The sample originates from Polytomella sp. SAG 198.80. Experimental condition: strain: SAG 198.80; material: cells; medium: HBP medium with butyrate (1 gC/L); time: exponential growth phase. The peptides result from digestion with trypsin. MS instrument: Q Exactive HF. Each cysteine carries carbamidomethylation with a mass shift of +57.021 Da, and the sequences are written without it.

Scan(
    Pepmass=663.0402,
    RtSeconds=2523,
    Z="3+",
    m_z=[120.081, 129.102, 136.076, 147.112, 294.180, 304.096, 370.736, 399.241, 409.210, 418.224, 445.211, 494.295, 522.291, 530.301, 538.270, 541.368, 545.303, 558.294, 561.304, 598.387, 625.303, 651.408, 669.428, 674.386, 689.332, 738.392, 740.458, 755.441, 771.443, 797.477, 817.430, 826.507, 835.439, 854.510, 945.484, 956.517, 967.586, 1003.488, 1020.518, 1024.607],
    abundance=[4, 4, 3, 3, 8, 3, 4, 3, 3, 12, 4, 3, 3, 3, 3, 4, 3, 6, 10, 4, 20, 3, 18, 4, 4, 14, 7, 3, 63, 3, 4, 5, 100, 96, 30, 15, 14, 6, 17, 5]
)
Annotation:
ion	m/z
y1	147.112
y4	538.270
y5	625.303
y6	738.392
y7	835.439
y7^2	418.224
y9	1020.518
b5	541.368
b6	598.387
b7	669.428
b8	740.458
b8^2	370.736
b9	797.477
b9^2	399.241
b10	854.510
b11	967.586
b12	1024.607
y1-H2O	129.102
y5-CH4SO	561.304
y6-CH4SO	674.386
y7-CH4SO	771.443
y7-H2O	817.430
y8-H2O	945.484
y9-CH4SO	956.517
y9-NH3	1003.488
y10-H2O^2	558.294
b7-H2O	651.408
a10	826.507
int(PLSMLM(ox))	689.332
Rank 1: KVTVLGAAGGIGQPLSMLM(ox)K
ID confidence: 55%
Other candidates: KVTVLGAAGGIGQPLSM(ox)LMK, probability 45%
The site of the modification is ambiguous.
Source protein: Malate dehydrogenase (PPAR00522_LOCUS17819, A0A6U0Y689)
Protein positions: 26-45